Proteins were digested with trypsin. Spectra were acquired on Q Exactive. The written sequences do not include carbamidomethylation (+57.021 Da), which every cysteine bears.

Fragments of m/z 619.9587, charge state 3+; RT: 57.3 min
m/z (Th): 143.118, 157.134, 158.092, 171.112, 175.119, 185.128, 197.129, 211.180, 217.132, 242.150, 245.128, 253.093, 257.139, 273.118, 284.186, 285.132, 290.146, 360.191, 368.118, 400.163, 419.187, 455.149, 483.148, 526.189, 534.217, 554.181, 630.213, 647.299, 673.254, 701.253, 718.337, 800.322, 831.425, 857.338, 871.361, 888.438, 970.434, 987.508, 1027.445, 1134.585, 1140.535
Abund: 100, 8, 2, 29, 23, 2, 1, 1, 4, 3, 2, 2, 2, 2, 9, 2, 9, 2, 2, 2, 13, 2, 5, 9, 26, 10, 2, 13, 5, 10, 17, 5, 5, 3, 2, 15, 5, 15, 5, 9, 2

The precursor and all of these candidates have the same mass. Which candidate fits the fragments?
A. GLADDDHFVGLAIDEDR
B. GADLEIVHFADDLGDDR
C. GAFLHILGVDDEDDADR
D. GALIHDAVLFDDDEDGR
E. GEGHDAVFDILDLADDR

Answer: A

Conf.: almost certain
Peak assignments: 143.118 -> a2, 157.134 -> internal LA-CO, 158.092 -> y1-NH3, 171.112 -> b2, 175.119 -> y1, 185.128 -> internal LA, 242.150 -> b3, 253.093 -> internal DH, 257.139 -> internal HF-CO, 273.118 -> y2-NH3, 285.132 -> internal HF, 290.146 -> y2, 368.118 -> internal DDH, 400.163 -> internal DHF, 419.187 -> y3, 483.148 -> internal DDDH, 534.217 -> y4, 647.299 -> y5, 718.337 -> y6, 831.425 -> y7, 871.361 -> b8, 888.438 -> y8, 970.434 -> b9, 987.508 -> y9, 1027.445 -> b10, 1134.585 -> y10, 1140.535 -> b11